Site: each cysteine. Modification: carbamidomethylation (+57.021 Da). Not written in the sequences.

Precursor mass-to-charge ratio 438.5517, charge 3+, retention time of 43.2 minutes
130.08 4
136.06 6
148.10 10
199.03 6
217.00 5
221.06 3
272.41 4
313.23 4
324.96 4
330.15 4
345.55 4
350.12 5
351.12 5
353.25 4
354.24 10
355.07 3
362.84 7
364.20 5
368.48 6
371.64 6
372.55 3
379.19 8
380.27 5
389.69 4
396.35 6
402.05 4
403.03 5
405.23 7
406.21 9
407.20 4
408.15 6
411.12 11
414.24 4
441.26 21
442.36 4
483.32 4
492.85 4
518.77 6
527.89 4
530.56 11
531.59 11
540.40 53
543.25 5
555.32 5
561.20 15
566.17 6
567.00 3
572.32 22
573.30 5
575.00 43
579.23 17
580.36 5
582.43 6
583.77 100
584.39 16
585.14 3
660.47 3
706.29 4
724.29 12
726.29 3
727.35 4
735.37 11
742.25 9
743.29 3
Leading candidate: KLAQMYKTDSE (confidence 99%)
Modified residues: none | Theoretical neutral mass: 1312.6333 Da | Precursor error: -0.0 ppm | Backbone bonds with an ion: 7 of 10 | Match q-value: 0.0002 | From protein: Small ribosomal subunit protein eS24B (rps2402, O59865) | Protein positions: 43-53 | Observed mass: 1312.633 Da | Stretches of unproven order: K1-A3, K7-T8
Interpreted peaks: b10 2+ 583.77, b9 2+ 540.40, b10-H2O 2+ 575.00, b5 572.32, b4 441.26, y5 579.23, y5-H2O 561.20, y6-H2O 724.29, b6 735.37, y1 148.10, y6 742.25, immonium Y 136.06, y6 2+ 371.64, b5 M+1 573.30, y3 350.12, y5 M+1 580.36, b4 M+1 442.36, y1-H2O 130.08, b3 313.23, y6 M+1 743.29

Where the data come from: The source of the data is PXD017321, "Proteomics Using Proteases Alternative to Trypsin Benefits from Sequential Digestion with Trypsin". Sampled organism(s): Schizosaccharomyces pombe OY26. The sample: strain: oy26; material: whole cell lysate; extract: in-gel digest with GluC. The digestion used Glu-C. Fragmentation was carried out by CID, with LTQ Orbitrap Elite as the instrument. Fragment masses are of low resolution, good to about 0.5 m/z.